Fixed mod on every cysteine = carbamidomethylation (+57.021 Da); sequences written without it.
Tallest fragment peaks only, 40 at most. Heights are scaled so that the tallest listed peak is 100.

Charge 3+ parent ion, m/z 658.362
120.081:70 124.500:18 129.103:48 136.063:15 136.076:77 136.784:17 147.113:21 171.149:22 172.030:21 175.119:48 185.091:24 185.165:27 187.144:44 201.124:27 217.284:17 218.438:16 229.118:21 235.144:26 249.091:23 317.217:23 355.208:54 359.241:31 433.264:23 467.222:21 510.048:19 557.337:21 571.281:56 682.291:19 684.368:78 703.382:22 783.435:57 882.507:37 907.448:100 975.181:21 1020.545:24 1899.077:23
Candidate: KGVFTSTADLAVVISEHAK (prob. 90%)
Modifications: none
Calculated mass: 1972.0629 Da
Matched intensity: 52%
Species: Proteus mirabilis
Neutral mass: 1972.064 Da
Order not shown by the fragments: K1-D9, S15-E16, H17-A18
Peak identities:
immonium F	120.081
y1-H2O	129.103
y1	147.113
y2-NH3	201.124
int. DL	229.118
y3	355.208
y4-NH3	467.222
y5	571.281
y6	684.368
b7-H2O	703.382
y7	783.435
y8	882.507
b9	907.448
b10	1020.545

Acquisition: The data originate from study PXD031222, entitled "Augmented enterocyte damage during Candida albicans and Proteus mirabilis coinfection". Organisms in this study: Candida albicans and Proteus mirabilis HI4320. The sample: strain: HI4320; medium: KBM cell culture medium; treatment: none (unconditioned medium); time: 5 h. The digestion used trypsin. Instrument | Q Exactive HF.